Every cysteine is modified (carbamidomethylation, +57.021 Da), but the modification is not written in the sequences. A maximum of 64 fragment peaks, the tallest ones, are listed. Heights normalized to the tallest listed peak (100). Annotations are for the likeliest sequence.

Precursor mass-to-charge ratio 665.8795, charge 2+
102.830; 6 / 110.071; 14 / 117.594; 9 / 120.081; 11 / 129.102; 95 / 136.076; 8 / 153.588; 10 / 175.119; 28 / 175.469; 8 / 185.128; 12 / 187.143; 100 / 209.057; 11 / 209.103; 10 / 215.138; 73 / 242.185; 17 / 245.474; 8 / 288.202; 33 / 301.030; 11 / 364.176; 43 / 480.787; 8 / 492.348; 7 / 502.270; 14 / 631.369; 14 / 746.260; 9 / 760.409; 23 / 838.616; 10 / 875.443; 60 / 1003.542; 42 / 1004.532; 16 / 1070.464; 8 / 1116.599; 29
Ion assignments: {"y1": 175.119, "y2": 288.202, "y5": 631.369, "y6": 760.409, "y7": 875.443, "y8": 1003.542, "y8²⁺": 502.270, "y9": 1116.599, "b2": 215.138, "a2": 187.143, "int IK": 242.185}
Candidates, best first:
1. TIIKDELTEIR: 0.99
Precursor mass error: -4.5 ppm
Intensity explained: 58%
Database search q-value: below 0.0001
Protein: DNA gyrase subunit A (gyrA, A0A0K2G694)
Taxon: Nitrospira moscoviensis

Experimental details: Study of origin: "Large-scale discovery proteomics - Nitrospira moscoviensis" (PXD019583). Source organism: Nitrospira moscoviensis. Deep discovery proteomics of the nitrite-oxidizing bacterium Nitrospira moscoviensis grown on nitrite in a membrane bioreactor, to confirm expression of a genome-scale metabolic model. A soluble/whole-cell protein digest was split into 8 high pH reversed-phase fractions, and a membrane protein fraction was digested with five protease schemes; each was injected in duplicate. Recorded for this sample: run type: fraction series; strain: M-1; genome: NZ_CP011801.1; material: cells; medium: NOB mineral salts medium with nitrite; setting: membrane bioreactor, steady state; extract: soluble protein fraction, high pH reversed-phase fractionated; fraction: high pH fraction 8. For digestion, trypsin was used. Acquired on Q Exactive.